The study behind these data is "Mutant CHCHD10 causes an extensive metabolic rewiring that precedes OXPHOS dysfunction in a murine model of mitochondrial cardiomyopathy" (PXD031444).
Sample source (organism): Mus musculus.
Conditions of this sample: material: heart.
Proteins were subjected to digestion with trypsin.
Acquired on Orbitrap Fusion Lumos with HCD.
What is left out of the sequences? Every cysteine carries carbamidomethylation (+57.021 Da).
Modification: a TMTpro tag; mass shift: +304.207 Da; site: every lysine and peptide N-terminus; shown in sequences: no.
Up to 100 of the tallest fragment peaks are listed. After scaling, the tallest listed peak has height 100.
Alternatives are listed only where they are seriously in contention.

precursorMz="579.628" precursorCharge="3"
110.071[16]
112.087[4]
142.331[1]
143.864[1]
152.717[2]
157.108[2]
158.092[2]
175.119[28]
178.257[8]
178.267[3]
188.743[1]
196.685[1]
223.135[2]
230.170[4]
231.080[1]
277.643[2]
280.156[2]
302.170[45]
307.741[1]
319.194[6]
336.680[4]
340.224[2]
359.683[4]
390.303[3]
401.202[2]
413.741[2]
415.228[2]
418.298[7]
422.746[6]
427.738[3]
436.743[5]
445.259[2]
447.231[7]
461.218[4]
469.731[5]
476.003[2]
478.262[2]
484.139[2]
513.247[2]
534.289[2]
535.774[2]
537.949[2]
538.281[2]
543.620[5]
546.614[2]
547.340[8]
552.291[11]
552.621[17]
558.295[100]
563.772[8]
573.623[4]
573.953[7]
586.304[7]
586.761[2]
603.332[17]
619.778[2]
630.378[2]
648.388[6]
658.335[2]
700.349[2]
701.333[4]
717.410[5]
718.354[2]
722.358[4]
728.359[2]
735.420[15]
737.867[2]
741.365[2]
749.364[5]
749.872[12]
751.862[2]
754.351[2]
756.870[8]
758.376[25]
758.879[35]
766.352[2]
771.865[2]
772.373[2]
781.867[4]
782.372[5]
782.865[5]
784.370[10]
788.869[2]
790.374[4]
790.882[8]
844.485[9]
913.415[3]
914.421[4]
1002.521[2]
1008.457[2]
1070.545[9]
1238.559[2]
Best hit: IETSHM(+15.99)DGTNRR (prob. 99%)
Modified residues: oxidation on M6; Chemical formula: C63[13C]7H118N22[15N]2O25S; Theoretical neutral mass: 1735.8596 Da; Explained intensity: 51%; Bond coverage: 9 of 11; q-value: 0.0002; Protein match: Nidogen-1 (Nid1, P10493); Residues: 1088-1099; Taxon: Mus musculus; Order taken from the database: G8-T9, N10-R11
Annotation: 110.071 = immonium H, 112.087 = immonium R-NH3, 157.108 = y1-H2O, 158.092 = y1-NH3, 175.119 = y1, 223.135 = y3++, 302.170 = y5++, 359.683 = y6++, 390.303 = a1, 418.298 = b1, 427.738 = b5-H2O++, 436.743 = b5++, 445.259 = y3, 547.340 = b2, 558.295 = prec-CH4SO+++, 573.623 = prec-H2O+++, 573.953 = prec-NH3+++, 586.304 = y5-NH3, 586.761 = y10-H2O++, 603.332 = y5, 630.378 = b3-H2O, 648.388 = b3, 700.349 = y6-H2O, 701.333 = y6-NH3, 717.410 = b4-H2O, 718.354 = y6, 735.420 = b4, 1070.545 = b7-CH4SO